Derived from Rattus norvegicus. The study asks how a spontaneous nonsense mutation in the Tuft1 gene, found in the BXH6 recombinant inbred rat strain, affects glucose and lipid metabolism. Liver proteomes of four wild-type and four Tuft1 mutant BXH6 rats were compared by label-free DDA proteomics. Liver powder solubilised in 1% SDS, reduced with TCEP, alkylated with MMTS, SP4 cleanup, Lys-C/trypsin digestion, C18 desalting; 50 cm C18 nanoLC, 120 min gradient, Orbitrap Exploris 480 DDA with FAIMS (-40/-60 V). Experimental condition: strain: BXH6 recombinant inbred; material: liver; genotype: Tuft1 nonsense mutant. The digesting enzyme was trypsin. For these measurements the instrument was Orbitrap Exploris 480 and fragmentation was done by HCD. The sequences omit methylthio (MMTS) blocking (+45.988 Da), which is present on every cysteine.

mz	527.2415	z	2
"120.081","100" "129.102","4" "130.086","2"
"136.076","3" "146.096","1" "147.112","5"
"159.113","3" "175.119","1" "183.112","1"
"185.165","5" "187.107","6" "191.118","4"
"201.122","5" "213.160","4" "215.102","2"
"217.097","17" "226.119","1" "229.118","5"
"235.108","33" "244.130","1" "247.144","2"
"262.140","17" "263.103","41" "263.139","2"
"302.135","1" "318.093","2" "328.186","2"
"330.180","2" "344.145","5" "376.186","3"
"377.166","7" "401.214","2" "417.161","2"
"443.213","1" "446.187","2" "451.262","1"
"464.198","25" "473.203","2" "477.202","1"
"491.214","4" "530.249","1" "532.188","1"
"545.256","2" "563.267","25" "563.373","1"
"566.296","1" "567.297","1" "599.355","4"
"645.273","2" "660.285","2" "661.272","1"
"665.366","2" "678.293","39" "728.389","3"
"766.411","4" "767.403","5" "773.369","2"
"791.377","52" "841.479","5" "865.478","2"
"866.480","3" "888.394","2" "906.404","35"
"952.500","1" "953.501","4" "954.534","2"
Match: FDLDVSDDK [99%]
PTMs: none; Elemental formula: C45H68N10O19; Calculated monoisotopic mass: 1052.4662 Da; Share of listed intensity explained: 83%; Bonds covered: 8 of 8; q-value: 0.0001; Protein: Steroid 17-alpha-hydroxylase/17,20 lyase (Cyp17a1, P11715); Residues: 462-470; Taxon: Rattus norvegicus; Observed mass: 1052.468 Da
Peak annotations:
imm F 120.08
y1-H2O 129.10
y1-NH3 130.09
y1 147.11
int VS-CO 159.11
int VS 187.11
int DL-CO 201.12
int DV 215.10
int DL 229.12
a2 235.11
y2-H2O 244.13
y2 262.14
b2 263.10
int DVS 302.14
int SDD 318.09
int LDV 328.19
int DLD 344.15
b3 376.19
y3 377.17
int DVSD 417.16
int DLDV 443.21
y4-H2O 446.19
y4 464.20
b4-H2O 473.20
b4 491.21
y5-H2O 545.26
y5 563.27
y6-H2O 660.29
y6-NH3 661.27
y6 678.29
y7-H2O 773.37
y7 791.38
y8-H2O 888.39
y8 906.40